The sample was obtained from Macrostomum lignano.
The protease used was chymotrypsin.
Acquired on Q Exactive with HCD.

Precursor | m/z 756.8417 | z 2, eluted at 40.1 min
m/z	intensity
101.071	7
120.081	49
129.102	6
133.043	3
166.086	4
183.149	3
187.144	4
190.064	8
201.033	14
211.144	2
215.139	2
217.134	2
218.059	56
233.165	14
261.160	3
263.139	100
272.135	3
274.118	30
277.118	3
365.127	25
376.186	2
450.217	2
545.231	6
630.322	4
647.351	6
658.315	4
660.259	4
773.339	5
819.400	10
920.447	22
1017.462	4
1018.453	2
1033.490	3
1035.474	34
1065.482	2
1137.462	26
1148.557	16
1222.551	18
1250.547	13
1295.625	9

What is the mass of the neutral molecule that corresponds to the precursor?
From (m/z − 1.00728) × 2 we get 1511.669 Da.

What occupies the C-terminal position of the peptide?
F, phenylalanine.

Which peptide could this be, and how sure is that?
1) GC(+57.02)FIDTGDRDLPF	almost certain, 99%

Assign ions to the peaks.
166.09 y1
263.14 y2
647.35 y5
819.40 y7
920.45 y8
1035.47 y9
1148.56 y10
1295.63 y11
218.06 b2
365.13 b3
1137.46 b10
1250.55 b11
630.32 y5-17
1017.46 y9-18
1018.45 y9-17
190.06 a2
1222.55 a11
183.15 int LP-28
211.14 int LP
233.17 int FI-28
261.16 int FI
272.14 int DR
376.19 int FID
120.08 Imm-F
133.04 Imm-C(cam)

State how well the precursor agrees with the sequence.
-1.7 ppm, based on a calculated m/z of 756.8430.

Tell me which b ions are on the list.
b2, b3, b10 and b11.

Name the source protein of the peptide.
WSC domain-containing protein (BOX15_Mlig032065g1, A0A267G580), residues 130 to 142.